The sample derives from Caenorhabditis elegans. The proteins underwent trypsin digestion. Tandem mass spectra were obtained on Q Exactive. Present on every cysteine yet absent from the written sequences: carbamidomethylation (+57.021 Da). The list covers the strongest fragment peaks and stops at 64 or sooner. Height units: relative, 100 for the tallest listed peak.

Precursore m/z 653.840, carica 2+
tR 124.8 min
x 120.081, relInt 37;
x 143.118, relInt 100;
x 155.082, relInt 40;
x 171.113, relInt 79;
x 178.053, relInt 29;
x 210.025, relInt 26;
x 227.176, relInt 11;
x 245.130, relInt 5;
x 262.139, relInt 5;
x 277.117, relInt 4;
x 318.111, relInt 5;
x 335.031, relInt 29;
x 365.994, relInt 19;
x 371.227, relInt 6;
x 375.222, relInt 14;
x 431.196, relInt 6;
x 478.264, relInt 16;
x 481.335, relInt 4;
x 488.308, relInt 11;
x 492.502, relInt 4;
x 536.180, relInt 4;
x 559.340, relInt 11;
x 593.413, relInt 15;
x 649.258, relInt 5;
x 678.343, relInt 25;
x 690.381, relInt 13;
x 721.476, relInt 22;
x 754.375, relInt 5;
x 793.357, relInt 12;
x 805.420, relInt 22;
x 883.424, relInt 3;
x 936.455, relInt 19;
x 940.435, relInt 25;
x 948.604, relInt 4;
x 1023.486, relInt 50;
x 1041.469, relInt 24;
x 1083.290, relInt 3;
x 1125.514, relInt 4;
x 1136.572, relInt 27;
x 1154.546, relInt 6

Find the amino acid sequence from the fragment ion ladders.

Precursor at m/z 653.840 and 2+, hence neutral mass 1305.665 Da.

y ladder from the C-terminus, baseline water + proton = 19.018:
y2 262.139: +243.121 = a gap that fits D + K, or R + S (order open)
y3 375.222: +113.083 = L/I
y4 488.308: +113.086 = L/I
y5 559.340: +71.032 = A
y6 690.381: +131.041 = M
y7 805.420: +115.039 = D
y8 936.455: +131.035 = M
y9 1023.486: +87.031 = S
y10 1136.572: +113.086 = L/I
Beyond the last y ion, up to the whole peptide (MH+): 170.10 = a gap that fits A + V, or G + L/I (order open)

b series read N-terminus first; origin at a proton (1.007):
b2 171.113: +170.106 = a gap that fits A + V, or G + L/I (order open)
b4 371.227: +200.114 = a gap that fits L/I + S, or T + V (order open)

What the steps support is <170.106>LSMDMALL<243.121>; they leave the rest open. Mass does not tell L from I, so L stands for either.

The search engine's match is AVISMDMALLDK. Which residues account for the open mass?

170.106: AV, 170.106 by calculation
243.121: DK, 243.122 by calculation
Calculated mass 1305.667 Da; observed 1305.665 Da.

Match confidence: near certain
Matched peaks: a2 at 143.12; b2 at 171.11; int. LL at 227.18; y2 at 262.14; int. DMA at 318.11; b4 at 371.23; y3 at 375.22; int. DMAL at 431.20; y4 at 488.31; y5 at 559.34; y6 at 690.38; y7 at 805.42; y8 at 936.46; y9 at 1023.49; y10 at 1136.57
Further peaks fit a co-eluting peptide: RPILIQIGGAGEFEPFSK/3 at m/z 653.69, with y4 at 478.26; b5 at 593.41; b6 at 721.48; y6 at 754.38; y7 at 883.42; y8 at 940.44; b9 at 948.60; y11 at 1125.51